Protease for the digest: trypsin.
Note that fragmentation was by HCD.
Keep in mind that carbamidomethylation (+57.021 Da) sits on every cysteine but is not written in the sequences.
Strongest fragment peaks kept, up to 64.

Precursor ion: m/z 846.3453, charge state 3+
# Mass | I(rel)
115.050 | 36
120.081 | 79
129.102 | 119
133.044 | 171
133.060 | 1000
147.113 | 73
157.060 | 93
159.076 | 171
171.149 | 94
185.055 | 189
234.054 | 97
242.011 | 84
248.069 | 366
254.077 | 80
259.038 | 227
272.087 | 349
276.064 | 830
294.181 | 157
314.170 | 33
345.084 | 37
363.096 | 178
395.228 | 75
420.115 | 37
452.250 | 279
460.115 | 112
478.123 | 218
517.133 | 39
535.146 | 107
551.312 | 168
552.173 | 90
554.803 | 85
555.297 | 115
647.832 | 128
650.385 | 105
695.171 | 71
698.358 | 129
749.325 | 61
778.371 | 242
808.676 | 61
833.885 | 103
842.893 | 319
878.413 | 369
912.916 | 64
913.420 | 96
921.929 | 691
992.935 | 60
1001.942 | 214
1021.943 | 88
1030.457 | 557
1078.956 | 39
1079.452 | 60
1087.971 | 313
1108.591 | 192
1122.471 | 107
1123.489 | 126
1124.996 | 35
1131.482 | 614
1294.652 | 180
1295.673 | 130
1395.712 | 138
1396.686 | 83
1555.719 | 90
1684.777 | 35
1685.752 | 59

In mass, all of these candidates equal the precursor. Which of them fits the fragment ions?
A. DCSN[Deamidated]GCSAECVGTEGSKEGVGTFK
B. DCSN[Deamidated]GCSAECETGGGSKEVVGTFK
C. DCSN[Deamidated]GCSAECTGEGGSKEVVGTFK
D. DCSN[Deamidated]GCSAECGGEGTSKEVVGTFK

Option C.

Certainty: very high, 99%
Assigned peaks:
147.113	y1+
294.181	y2+
395.228	y3+
452.250	y4+
551.312	y5+
650.385	y6+
1108.591	y11+
554.803	y11++
1294.652	y13+
647.832	y13++
1395.712	y14+
698.358	y14++
1555.719	y15+
778.371	y15++
1684.777	y16+
842.893	y16++
878.413	y17++
921.929	y18++
1001.942	y19++
1030.457	y20++
1087.971	y21++
1131.482	y22++
276.064	b2+
363.096	b3+
478.123	b4+
535.146	b5+
695.171	b6+
129.102	y1-H2O+
833.885	y16-H2O++
912.916	y18-H2O++
913.420	y18-NH3++
992.935	y19-H2O++
1021.943	y20-NH3++
1078.956	y21-H2O++
1079.452	y21-NH3++
1122.471	y22-H2O++
345.084	b3-H2O+
460.115	b4-H2O+
517.133	b5-H2O+
248.069	a2+
115.050	GG internal
159.076	SA internal
420.115	CSN[Deamidated]G internal
120.081	immonium F
133.044	immonium C(cam)